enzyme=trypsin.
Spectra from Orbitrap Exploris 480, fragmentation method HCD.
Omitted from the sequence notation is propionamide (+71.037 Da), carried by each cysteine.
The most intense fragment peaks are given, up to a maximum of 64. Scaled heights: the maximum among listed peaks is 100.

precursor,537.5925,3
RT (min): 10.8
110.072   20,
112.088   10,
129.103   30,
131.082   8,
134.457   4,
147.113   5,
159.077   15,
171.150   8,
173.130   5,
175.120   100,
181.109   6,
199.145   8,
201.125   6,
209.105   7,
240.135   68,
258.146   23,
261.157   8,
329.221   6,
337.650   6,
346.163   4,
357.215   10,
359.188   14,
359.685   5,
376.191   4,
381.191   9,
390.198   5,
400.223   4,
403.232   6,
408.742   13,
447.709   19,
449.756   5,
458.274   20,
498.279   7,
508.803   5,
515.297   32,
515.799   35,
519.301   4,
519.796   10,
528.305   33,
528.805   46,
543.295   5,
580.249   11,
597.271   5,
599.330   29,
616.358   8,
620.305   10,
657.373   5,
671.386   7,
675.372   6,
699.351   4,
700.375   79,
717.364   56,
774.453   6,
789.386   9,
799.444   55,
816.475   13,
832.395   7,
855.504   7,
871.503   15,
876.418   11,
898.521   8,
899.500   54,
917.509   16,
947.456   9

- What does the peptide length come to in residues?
  Its length is 15 residues.

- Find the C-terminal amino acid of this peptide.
  Lysine (K)

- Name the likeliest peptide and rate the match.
  1) HAENQKADPPFDGGK 99%

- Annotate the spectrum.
  - y1, 147.11
- y3, 261.16
- y3^2+, 131.08
- y6, 620.31
- y7, 717.36
- y7^2+, 359.19
- y8, 832.40
- b2, 209.11
- b5, 580.25
- b7^2+, 390.20
- b8^2+, 447.71
- y1-H2O, 129.10
- y7-H2O, 699.35
- b6-NH3^2+, 346.16
- b7-H2O^2+, 381.19
- a2, 181.11
- H immonium, 110.07
Likely also present: GTVVTGRVER (2+, m/z 537.31): b2 159.08, y1 175.12, b3 258.15, b4 357.22, y3 403.23, y5 616.36, b7 671.39, y7 816.48, b9 899.50